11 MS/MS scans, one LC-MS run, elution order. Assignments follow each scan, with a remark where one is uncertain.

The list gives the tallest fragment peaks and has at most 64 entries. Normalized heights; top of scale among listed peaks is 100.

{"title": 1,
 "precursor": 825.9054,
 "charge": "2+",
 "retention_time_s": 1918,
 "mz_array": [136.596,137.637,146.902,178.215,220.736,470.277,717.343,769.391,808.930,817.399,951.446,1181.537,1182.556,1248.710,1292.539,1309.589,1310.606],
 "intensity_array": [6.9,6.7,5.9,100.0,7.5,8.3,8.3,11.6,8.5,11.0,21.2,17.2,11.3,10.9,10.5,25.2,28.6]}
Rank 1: K(+114.04)VQTESSTGSVGSNR (0.60)
Fragment assignments:
y_10 951.45
y_12 1181.54
y_13 1309.59
b_3 470.28
b_6-H2O 769.39
prec-NH3^2 817.40

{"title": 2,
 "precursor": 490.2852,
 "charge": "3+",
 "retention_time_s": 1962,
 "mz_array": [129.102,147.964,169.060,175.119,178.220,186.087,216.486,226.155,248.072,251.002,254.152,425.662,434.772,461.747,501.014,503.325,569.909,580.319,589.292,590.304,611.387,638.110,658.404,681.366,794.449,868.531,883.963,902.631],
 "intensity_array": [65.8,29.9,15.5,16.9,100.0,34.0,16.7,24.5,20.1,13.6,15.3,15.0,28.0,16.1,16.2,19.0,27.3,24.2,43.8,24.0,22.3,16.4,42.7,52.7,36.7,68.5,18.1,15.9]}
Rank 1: SC(+57.02)KPKPIGK(+114.04)LAR (0.90)
Mods: carbamidomethylation on C2 and a diglycine remnant of ubiquitin on K9 | Error: -0.4 ppm | Matched intensity: 24% | Bond coverage: 4 of 11 | Stretches of unproven order: S1-C2, K3-K5, P6-I7, G8-A11
Fragment assignments:
y_1 175.12
y_5 658.40
y_7 868.53
y_7^2 434.77
y_10^2 611.39
b_2 248.07

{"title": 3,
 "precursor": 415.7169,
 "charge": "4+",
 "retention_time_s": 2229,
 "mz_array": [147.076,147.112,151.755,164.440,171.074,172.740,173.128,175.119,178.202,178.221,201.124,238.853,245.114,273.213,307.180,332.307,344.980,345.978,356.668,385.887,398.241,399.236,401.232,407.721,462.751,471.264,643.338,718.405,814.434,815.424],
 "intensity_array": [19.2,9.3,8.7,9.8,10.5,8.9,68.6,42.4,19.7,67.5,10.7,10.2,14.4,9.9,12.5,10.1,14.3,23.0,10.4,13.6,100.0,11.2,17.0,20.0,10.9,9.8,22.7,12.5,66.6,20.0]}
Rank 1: SISSDEVKPHYK(+114.04)R (0.90)
Mods: a diglycine remnant of ubiquitin on K12 | Error: +0.5 ppm | Matched intensity: 34% | Bond coverage: 4 of 12 | Stretches of unproven order: S1-I2, D5-K8, P9-K12
Fragment assignments:
y_1 175.12
y_5 814.43
y_5^2 407.72
y_9^2 643.34
b_2 201.12
a_2 173.13

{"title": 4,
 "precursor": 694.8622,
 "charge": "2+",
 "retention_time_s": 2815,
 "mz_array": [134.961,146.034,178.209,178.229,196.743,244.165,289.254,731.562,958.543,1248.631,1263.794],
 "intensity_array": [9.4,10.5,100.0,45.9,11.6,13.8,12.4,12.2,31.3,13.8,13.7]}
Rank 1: TNSQPFK(+114.04)LDPK (0.60)
Fragment assignments:
y_2 244.17
y_7 958.54

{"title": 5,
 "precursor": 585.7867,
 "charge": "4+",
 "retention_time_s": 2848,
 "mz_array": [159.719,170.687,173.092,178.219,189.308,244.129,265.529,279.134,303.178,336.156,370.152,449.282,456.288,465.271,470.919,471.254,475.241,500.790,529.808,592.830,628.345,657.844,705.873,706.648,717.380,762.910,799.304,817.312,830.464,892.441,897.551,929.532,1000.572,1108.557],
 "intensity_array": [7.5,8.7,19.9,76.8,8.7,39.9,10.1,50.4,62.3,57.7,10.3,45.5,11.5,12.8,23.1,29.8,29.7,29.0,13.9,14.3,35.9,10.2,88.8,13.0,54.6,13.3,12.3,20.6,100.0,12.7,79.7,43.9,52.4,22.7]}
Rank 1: QC(+57.02)VENADLPEGEK(+114.04)KPIDQR (0.50); else QC(+57.02)VENADLPEGEKK(+114.04)PIDQR (0.40)
Fragment assignments for the leading candidate:
y_2 303.18
y_5 628.35
y_9^2 592.83
y_11^2 705.87
y_11^3 470.92
b_7 817.31
b_3-H2O 370.15
b_7-H2O 799.30
y_11^3 M+1 471.25

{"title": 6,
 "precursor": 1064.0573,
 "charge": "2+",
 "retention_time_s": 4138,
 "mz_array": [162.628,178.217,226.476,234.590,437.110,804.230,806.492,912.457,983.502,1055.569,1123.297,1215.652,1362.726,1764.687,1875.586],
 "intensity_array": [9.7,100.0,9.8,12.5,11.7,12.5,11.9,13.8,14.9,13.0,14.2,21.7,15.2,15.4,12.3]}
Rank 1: VSLDVNHFAPDELTVK(+114.04)TK (0.55)
Fragment assignments:
y_10 1215.65
y_11 1362.73
b_8 912.46
b_9 983.50

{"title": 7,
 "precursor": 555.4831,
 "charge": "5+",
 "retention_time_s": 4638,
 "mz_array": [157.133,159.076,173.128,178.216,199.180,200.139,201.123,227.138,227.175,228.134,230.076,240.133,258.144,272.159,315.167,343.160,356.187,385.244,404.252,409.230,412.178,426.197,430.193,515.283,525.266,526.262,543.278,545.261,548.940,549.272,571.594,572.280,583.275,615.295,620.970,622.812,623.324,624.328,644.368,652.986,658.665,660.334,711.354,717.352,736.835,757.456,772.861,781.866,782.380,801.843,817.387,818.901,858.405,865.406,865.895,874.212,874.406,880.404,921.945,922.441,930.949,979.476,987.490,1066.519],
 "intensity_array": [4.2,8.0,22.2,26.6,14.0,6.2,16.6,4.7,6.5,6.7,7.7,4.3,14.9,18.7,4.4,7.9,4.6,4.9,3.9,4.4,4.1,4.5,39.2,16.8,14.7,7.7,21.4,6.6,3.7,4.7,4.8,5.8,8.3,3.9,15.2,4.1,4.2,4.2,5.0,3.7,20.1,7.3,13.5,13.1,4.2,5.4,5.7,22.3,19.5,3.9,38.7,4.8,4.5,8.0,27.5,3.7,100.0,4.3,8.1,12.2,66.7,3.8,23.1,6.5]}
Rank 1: TVNDIVSALLNAEDEK(+114.04)REEEKEK (0.95)
Mods: a diglycine remnant of ubiquitin on K16 | Error: +0.5 ppm | Matched intensity: 79% | Bond coverage: 12 of 22 | Stretches of unproven order: T1-V2, S7-A8, D14-E20, K21-K23
Fragment assignments:
y_3 404.25
y_10^2 717.35
y_11^2 781.87
y_12^2 817.39
y_12^3 545.26
y_13^2 874.41
y_13^3 583.28
y_14^2 930.95
y_14^3 620.97
y_15^2 987.49
y_15^3 658.67
y_17^2 1066.52
y_17^3 711.35
b_2 201.12
b_3 315.17
b_4 430.19
b_5 543.28
y_2-H2O 258.14
y_4-H2O 515.28
y_11-H2O^2 772.86
y_13-H2O^2 865.41
y_13-NH3^2 865.90
y_14-H2O^2 921.95
y_14-NH3^2 922.44
b_4-H2O 412.18
b_5-H2O 525.27
a_2 173.13
int. SA 159.08
int. LL-CO 199.18
int. LN-CO 200.14
int. LL 227.18
int. LN 228.13
int. ND 230.08
int. SAL 272.16
int. NDI 343.16
int. SALL 385.24

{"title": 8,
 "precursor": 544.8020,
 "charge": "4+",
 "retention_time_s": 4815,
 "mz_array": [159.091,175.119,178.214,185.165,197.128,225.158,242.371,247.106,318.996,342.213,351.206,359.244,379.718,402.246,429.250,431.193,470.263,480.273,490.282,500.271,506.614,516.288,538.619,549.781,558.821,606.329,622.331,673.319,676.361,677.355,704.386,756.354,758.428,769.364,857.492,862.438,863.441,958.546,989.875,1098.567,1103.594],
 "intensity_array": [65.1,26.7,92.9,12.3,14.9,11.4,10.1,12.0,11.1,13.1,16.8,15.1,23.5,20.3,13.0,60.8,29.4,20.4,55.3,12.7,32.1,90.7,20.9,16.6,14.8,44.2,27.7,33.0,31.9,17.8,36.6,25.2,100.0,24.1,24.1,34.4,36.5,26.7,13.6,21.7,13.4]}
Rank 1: VIQEIWPVLSETLNK(+114.04)HR (0.90)
Mods: a diglycine remnant of ubiquitin on K15 | Error: -0.5 ppm | Matched intensity: 21% | Bond coverage: 5 of 16 | Stretches of unproven order: V1-E4, I5-W6, P7-V8, S10-H16
Fragment assignments:
y_1 175.12
y_8 1098.57
y_8^2 549.78
y_9^2 606.33
y_11^2 704.39
b_4 470.26
a_2 185.17
imm W 159.09

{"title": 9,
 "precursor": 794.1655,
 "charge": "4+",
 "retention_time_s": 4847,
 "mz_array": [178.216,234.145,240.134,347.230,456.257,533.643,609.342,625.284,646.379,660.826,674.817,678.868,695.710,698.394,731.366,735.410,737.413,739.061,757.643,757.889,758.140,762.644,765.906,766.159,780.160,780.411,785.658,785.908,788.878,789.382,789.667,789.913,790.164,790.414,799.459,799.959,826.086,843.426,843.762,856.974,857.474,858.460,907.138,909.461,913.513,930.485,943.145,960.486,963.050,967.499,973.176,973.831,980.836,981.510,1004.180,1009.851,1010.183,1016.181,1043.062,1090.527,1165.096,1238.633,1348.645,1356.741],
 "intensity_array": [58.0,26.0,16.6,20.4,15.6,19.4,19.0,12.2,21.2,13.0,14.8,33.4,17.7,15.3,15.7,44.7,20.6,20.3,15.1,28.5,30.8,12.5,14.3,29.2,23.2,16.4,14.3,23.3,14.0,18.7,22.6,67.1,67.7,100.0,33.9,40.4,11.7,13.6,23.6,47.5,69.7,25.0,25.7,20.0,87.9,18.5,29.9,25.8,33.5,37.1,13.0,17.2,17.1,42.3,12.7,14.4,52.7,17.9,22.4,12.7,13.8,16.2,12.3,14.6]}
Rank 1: KQQAK(+114.04)FDEC(+57.02)VLDKLGWVRPDLGELSK (0.98)
Mods: a diglycine remnant of ubiquitin on K5 and carbamidomethylation on C9 | Error: -0.3 ppm | Matched intensity: 68% | Bond coverage: 18 of 25 | Stretches of unproven order: K1-Q2, G15-R18, P19-D20, L21-E23
Fragment assignments:
y_2 234.15
y_3 347.23
y_6 646.38
y_8 858.46
y_12 1356.74
y_12^2 678.87
y_13^2 735.41
y_14^2 799.46
y_15^2 856.97
y_16^2 913.51
y_16^3 609.34
y_17^2 963.05
y_18^2 1043.06
y_18^3 695.71
y_20^2 1165.10
y_21^2 1238.63
y_21^3 826.09
y_23^3 930.49
y_24^3 973.18
b_4 456.26
b_5 698.39
b_7 960.49
b_9^2 625.28
b_10 1348.65
b_10^2 674.82
b_11^2 731.37
b_12^2 788.88
b_14^2 909.46
b_20^3 843.43
b_23^3 943.15
b_24^3 980.84
b_25^3 1009.85
b_2-NH3 240.13
prec-H2O^4 789.67
prec-NH3^4 789.91
b_12^2 M+1 789.38
prec-NH3^4 M+1 790.16
prec-NH3^4 M+2 790.41
y_14^2 M+1 799.96
b_20^3 M+1 843.76
y_15^2 M+1 857.47

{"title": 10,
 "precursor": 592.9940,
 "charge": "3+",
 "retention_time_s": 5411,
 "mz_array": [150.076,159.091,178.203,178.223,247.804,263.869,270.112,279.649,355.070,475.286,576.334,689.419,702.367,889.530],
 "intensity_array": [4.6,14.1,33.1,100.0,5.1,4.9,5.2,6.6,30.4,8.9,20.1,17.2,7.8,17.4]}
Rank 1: LK(+114.04)QSMWSLLTALSGK (0.90)
Mods: a diglycine remnant of ubiquitin on K2 | Error: -0.1 ppm | Matched intensity: 31% | Bond coverage: 5 of 14 | Stretches of unproven order: L1-M5, S7-L8, A11-K15
Fragment assignments:
y_5 475.29
y_6 576.33
y_7 689.42
y_9 889.53
b_5 702.37
imm W 159.09

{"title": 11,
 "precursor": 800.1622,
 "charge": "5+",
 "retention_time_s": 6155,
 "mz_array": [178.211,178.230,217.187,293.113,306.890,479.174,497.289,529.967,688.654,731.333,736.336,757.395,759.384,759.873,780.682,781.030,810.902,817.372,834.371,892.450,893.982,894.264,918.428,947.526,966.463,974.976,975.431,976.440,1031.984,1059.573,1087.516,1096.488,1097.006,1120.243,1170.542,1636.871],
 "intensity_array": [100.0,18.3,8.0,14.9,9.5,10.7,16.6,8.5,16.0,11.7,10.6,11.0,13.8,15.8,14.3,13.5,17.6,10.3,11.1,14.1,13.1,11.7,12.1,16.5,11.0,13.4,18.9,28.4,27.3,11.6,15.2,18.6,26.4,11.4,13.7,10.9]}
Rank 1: ADYEIASK(+114.04)EQDFFFELDAMDHLQSFIADC(+57.02)DRR (0.60)
Fragment assignments:
y_16^2 975.43
y_17^2 1031.98
y_18^2 1096.49
y_18^3 731.33
b_4 479.17

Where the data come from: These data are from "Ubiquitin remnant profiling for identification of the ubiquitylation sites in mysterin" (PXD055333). Sample organism: Homo sapiens. Sample details: strain: HEK293T; material: cells; genotype: mysterin RING finger mutant (H4014N) overexpression; extract: K-ε-GG ubiquitin remnant peptide enrichment. Enzyme used for proteolysis: trypsin. Precursors were fragmented using HCD; instrument: Orbitrap Fusion Lumos.